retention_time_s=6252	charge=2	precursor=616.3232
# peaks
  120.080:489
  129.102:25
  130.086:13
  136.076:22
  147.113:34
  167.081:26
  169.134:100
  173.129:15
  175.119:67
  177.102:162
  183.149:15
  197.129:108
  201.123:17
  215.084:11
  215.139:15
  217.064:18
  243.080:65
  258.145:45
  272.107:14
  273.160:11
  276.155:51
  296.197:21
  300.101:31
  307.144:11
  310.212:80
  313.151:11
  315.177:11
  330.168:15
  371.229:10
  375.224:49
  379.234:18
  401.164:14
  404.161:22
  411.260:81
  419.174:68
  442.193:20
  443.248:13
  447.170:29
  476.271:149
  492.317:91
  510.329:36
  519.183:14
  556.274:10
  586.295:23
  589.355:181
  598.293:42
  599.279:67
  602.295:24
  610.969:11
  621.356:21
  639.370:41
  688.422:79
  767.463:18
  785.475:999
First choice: [-17.0265]-QMGFPVITVEK
Confidence: near certain, 99%
Could also be: none close
PTMs: cyclisation to pyroglutamate on the N-terminus
Backbone bonds with an ion: 9 of 10
Precursor neutral mass: 1230.632 Da
Residues the ladder does not order: Q1-M2
Interpreted peaks: 120.080 (immonium F); 129.102 (y1-H2O); 130.086 (y1-NH3); 147.113 (y1); 169.134 (PV-CO internal); 173.129 (TV-CO internal); 197.129 (PV internal); 201.123 (TV internal); 215.084 (a2); 215.139 (IT internal); 243.080 (b2); 258.145 (y2-H2O); 272.107 (a3); 276.155 (y2); 300.101 (b3); 310.212 (PVI internal); 330.168 (TVE internal); 375.224 (y3); 411.260 (PVIT internal); 419.174 (a4); 443.248 (ITVE internal); 447.170 (b4); 476.271 (y4); 510.329 (PVITV internal); 589.355 (y5); 639.370 (PVITVE internal); 688.422 (y6); 767.463 (y7-H2O); 785.475 (y7)

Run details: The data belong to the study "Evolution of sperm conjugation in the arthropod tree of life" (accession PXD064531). Conditions of this sample: organism: Cuerna striata; material: spermatostyles (pooled from several males); extract: SDS-PAGE gel slice, in-gel tryptic digest; fraction: gel slice 2. For digestion, trypsin was used. Note that the instrument was Orbitrap Fusion Lumos.